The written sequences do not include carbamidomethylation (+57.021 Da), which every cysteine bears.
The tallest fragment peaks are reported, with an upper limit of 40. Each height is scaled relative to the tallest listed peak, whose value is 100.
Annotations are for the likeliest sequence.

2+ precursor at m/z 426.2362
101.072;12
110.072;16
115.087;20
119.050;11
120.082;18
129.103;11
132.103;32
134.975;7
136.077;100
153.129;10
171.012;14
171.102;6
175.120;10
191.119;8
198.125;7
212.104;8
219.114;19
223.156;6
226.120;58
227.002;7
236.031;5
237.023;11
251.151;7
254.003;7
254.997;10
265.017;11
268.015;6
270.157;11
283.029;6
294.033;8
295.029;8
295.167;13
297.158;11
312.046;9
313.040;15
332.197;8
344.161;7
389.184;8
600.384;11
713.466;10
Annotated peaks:
m/z 101.072: Q immonium
m/z 120.082: F immonium
m/z 132.103: y1
m/z 136.077: Y immonium
m/z 191.119: a2
m/z 219.114: b2
m/z 295.167: y2
m/z 332.197: b3
m/z 389.184: internal-PQY
What it could be:
  FALPQYL (90%)
Molecular formula: C43H62N8O10
Error: -1.2 ppm
Intensity explained: 39%
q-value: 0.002
Taxon: Bos taurus
Observed mass: 850.458 Da
Peptide ends: one end was not made by the enzyme
Order not fixed by the main ion series: F1-A2, P4-Q5

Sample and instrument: Species of origin: Homo sapiens. Recorded for this sample: material: sperm; extract: acid-extracted protamines, gel bands of protamine 1 and 2. The protease here was trypsin. MS/MS acquired on Orbitrap Fusion Lumos.